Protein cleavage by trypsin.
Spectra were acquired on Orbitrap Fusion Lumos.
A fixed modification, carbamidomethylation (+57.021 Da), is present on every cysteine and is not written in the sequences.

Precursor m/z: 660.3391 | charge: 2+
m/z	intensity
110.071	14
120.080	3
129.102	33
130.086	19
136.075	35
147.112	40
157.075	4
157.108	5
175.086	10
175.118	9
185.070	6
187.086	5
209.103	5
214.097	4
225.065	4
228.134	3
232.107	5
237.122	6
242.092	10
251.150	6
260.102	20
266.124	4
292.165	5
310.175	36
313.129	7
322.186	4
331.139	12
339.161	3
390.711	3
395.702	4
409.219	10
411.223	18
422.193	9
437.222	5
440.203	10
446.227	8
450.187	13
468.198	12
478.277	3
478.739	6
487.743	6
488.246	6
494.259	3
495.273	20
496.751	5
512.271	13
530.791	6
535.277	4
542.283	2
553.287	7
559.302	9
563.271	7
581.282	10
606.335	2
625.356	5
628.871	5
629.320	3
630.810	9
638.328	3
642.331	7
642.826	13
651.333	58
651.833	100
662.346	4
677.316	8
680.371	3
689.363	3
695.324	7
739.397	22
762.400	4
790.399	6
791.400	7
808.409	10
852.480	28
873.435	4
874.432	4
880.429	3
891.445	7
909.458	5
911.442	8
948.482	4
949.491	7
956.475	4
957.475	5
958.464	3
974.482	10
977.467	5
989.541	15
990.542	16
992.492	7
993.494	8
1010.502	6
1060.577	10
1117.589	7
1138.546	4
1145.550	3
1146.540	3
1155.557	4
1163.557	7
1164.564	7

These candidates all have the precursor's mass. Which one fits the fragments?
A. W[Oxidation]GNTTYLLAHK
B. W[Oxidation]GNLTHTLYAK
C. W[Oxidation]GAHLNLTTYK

Pick C, W[Oxidation]GAHLNLTTYK.

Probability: 0.90
Ions assigned: imm. H 110.071 | y1-H2O+ 129.102 | y1-NH3+ 130.086 | imm. Y 136.075 | y1+ 147.112 | a1+ 175.086 | int. AH 209.103 | int. LN 228.134 | a2+ 232.107 | b2-H2O+ 242.092 | int. HL 251.150 | b2+ 260.102 | int. GAH 266.124 | y2-H2O+ 292.165 | y2+ 310.175 | b3-H2O+ 313.129 | int. AHL 322.186 | b3+ 331.139 | b6-H2O++ 339.161 | b7-H2O++ 395.702 | y3+ 411.223 | a4+ 440.203 | b8-H2O++ 446.227 | b4-H2O+ 450.187 | b4+ 468.198 | int. HLNL 478.277 | y4-H2O+ 494.259 | y8++ 495.273 | b9-H2O++ 496.751 | y4+ 512.271 | y9++ 530.791 | a5+ 553.287 | y10++ 559.302 | b5-H2O+ 563.271 | b5+ 581.282 | y5+ 625.356 | prec-H2O++ 651.333 | prec-NH3++ 651.833 | b6-H2O+ 677.316 | b6+ 695.324 | y6+ 739.397 | b7-H2O+ 790.399 | b7+ 808.409 | y7+ 852.480 | b8-H2O+ 891.445 | b8+ 909.458 | y8+ 989.541 | y8+ isotope 990.542 | b9-H2O+ 992.492 | b9-H2O+ isotope 993.494 | b9+ 1010.502 | y9+ 1060.577 | y10+ 1117.589 | b10-H2O+ 1155.557